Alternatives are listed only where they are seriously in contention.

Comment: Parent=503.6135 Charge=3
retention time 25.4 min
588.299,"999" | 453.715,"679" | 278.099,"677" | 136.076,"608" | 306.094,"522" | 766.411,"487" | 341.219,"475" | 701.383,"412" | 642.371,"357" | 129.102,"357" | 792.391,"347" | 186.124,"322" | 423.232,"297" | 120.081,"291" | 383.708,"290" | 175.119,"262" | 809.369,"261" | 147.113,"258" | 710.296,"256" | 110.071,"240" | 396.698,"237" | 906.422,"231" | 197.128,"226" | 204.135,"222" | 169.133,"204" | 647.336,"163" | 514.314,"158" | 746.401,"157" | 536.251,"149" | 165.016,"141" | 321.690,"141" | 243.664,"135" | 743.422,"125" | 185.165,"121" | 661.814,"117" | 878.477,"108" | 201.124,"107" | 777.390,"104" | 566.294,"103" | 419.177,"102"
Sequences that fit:
#1 FRPLQTPEQAPPK | 0.90
Mods: none
Chemical formula: C69H109N19O19
Share of listed intensity explained: 26%
Bonds covered: 5 of 12
Neutral mass: 1507.819 Da
Fragment annotation:
mz,ion
120.081,imm(F)
129.102,y1-H2O
147.113,y1
321.690,b5^2
341.219,y3
383.708,y7^2
514.314,b4
642.371,b5
743.422,b6
766.411,y7

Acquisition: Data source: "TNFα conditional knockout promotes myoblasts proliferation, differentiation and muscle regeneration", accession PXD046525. Species of origin: Mus musculus. The sample: material: primary myoblasts; genotype: floxed control (Tnf flox); time: 2 days differentiation; extract: nuclear protein fraction. Protease used: trypsin. The peptide ions were fragmented by HCD; the mass spectrometer was Orbitrap Exploris 480.